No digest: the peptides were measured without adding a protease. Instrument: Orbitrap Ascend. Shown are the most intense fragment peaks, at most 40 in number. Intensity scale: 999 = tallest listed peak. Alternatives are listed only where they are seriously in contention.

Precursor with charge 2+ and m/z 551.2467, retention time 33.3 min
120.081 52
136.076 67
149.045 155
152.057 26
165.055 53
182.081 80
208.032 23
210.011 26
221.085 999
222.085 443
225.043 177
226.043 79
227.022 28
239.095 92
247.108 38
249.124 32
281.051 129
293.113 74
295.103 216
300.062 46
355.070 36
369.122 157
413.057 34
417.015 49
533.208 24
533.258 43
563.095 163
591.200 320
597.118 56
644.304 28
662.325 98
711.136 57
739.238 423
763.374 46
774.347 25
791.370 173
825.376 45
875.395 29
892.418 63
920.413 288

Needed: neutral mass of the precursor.
Evaluating 2 × (m/z − 1.00728) gives 1100.479 Da.

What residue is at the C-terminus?
The residue is tyrosine (Y).

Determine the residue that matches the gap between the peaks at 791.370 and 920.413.
The observed gap, 129.043, agrees with the residue mass of glutamate (E), 129.043.

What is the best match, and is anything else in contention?
* FERTQEEY (99%)

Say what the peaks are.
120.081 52 imm F
136.076 67 imm Y
149.045 155 ?
152.057 26 ?
165.055 53 ?
182.081 80 y1
208.032 23 ?
210.011 26 ?
221.085 999 ?
222.085 443 ?
225.043 177 ?
226.043 79 ?
227.022 28 ?
239.095 92 ?
247.108 38 ?
249.124 32 a2
281.051 129 ?
293.113 74 y2-H2O
295.103 216 ?
300.062 46 ?
355.070 36 ?
369.122 157 ?
413.057 34 ?
417.015 49 ?
533.208 24 ?
533.258 43 ?
563.095 163 ?
591.200 320 ?
597.118 56 ?
644.304 28 ?
662.325 98 b5
711.136 57 ?
739.238 423 ?
763.374 46 a6
774.347 25 b6-NH3
791.370 173 b6
825.376 45 y6
875.395 29 ?
892.418 63 a7
920.413 288 b7

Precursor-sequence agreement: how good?
Theoretical m/z 551.2460; mass error +1.3 ppm.

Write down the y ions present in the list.
y1 and y6.

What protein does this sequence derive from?
Versican core protein (VCAN, P13611), residues 2744 to 2751.